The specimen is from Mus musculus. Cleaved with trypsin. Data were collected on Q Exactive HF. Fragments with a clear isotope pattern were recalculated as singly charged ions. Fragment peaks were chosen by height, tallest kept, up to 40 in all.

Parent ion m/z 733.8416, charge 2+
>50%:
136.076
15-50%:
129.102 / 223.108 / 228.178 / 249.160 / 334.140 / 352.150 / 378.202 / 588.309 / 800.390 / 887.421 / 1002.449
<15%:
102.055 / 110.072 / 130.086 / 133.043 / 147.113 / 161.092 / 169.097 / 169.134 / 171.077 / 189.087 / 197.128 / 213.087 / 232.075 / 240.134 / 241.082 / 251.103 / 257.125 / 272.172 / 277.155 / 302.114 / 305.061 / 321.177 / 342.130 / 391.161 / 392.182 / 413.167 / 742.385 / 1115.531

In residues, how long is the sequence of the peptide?
Its length is 14 residues.

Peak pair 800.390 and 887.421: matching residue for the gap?
Measured gap 87.031 versus residue mass 87.032: a match to serine (S).

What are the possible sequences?
TSYLDSPDASSAPR (confident)

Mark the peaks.
136.076 -> imm(Y), 161.092 -> a2, 169.097 -> internal AP, 171.077 -> b2-18, 189.087 -> b2, 213.087 -> internal PD, 223.108 -> internal SY-28, 249.160 -> internal YL-28, 251.103 -> internal SY, 272.172 -> y2, 277.155 -> internal YL, 334.140 -> b3-18, 352.150 -> b3, 392.182 -> y8-17^2, 588.309 -> y6, 800.390 -> y8, 887.421 -> y9, 1002.449 -> y10, 1115.531 -> y11

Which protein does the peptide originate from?
TATA box-binding protein-associated factor RNA polymerase I subunit C (Taf1c, Q6PDZ2), residues 731 to 744.